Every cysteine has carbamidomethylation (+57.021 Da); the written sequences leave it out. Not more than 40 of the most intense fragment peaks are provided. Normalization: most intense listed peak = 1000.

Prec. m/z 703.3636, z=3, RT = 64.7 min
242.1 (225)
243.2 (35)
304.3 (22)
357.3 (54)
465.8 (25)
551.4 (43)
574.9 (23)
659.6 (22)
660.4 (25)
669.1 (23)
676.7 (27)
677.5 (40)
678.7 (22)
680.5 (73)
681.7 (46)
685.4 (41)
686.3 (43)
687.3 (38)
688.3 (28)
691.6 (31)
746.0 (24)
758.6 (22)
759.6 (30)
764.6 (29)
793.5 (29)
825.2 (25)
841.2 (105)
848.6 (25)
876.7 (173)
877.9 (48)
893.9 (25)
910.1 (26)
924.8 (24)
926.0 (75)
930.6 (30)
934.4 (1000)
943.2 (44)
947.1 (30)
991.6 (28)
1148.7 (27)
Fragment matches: 551.4 y4, 680.5 y5 +E, 793.5 y6 +L, 930.6 y7 +H, 465.8 y7^2+, 759.6 y12^2+, 841.2 y13^2+ +Y, 876.7 y14^2+ +A, 934.4 y15^2+ +N(+0.98), 242.1 b2 +LK, 357.3 b3 +N(+0.98)
Peptide matches:
1) LKN(+0.98)AYEESLEHLETFKR [fairly high, 90%]
Modifications: deamidation on N3
Formula: C94H146N24O31
Calculated monoisotopic mass: 2107.0586 Da
Error: +4.9 ppm
Measured neutral mass: 2107.069 Da

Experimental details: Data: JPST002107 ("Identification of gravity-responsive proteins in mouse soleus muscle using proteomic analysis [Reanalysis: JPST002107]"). The sample material stems from Mus musculus. For digestion, trypsin was used. Spectra were acquired by CID fragmentation; the instrument was LTQ Orbitrap Elite. Low-resolution MS/MS; allow 0.5 m/z on fragment masses.